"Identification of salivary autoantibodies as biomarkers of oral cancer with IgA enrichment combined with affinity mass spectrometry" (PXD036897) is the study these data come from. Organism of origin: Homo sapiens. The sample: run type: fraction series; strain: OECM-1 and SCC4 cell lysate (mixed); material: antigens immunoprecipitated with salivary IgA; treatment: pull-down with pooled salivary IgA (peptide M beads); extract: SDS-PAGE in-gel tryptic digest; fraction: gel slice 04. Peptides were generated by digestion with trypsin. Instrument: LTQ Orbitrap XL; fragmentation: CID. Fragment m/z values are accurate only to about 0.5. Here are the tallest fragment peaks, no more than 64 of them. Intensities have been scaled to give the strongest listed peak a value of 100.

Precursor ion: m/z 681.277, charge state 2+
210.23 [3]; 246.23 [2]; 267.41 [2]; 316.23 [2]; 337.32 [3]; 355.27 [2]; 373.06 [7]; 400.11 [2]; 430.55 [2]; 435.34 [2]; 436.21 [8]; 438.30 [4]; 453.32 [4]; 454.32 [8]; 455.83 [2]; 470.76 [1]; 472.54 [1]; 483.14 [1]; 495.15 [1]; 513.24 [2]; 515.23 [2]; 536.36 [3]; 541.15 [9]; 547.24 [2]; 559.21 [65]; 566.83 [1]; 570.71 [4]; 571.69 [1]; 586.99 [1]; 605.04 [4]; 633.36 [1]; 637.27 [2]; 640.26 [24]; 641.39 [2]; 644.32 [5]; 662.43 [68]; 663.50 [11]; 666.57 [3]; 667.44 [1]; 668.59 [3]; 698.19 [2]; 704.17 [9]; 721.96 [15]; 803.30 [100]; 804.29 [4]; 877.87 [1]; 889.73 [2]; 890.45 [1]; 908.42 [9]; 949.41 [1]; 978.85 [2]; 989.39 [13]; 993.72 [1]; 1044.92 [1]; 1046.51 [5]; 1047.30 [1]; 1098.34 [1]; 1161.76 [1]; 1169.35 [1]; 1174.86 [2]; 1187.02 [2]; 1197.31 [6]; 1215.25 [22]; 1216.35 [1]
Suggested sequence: ADEGWYWC[+47.9847]GVK - fairly confident
PTMs: trioxidation on C8; Elemental formula: C61H80N14O20S; Explained intensity: 65%; Cleavages seen: 6 of 10; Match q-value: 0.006; Source protein: Polymeric immunoglobulin receptor (PIGR, P01833); Organism: Homo sapiens; Precursor neutral mass: 1360.539 Da; Order taken from the database: A1-E3, C8-V10
Matched peaks: y(6) at 803.30, b(5) at 559.21, y(5) at 640.26, b(10) at 1215.25, b(6) at 721.96, y(7) at 989.39, b(7) at 908.42, b(5)-H2O at 541.15, b(6)-H2O at 704.17, y(4)-H2O at 436.21, y(4) at 454.32, b(4) at 373.06, b(10)-H2O at 1197.31, y(8) at 1046.51, y(6) M+1 at 804.29, y(5) M+1 at 641.39, b(10) M+1 at 1216.35